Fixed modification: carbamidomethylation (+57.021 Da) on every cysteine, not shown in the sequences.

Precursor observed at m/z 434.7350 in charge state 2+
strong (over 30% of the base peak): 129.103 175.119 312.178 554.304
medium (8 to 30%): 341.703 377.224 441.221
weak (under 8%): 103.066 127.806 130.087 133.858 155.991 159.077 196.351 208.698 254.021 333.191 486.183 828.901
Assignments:
175.119,y1
312.178,y2
441.221,y3
554.304,y4
341.703,y5^2+
377.224,y6^2+
333.191,y5-17^2+
159.077,a2
Leading candidate: DAKIEHR
Assignment confidence: 0.99
Mods: none | Calculated monoisotopic mass: 867.4563 Da | Error: -0.9 ppm | Bond coverage: 6 of 6 | Protein: Ankyrin repeat and KH domain-containing protein 1 (ANKHD1, Q8IWZ3) | Species: Homo sapiens | Residues the ladder does not order: none

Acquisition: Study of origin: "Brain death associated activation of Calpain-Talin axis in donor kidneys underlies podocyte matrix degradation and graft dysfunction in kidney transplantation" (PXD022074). Organism: Homo sapiens. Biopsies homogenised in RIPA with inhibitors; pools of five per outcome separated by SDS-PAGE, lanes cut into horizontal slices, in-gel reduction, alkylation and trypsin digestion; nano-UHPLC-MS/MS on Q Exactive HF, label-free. Experimental condition: run type: fraction series; material: kidney cortex biopsy, pooled; fraction: gel slice 04. Digestion protease: trypsin. These spectra were measured on Q Exactive HF.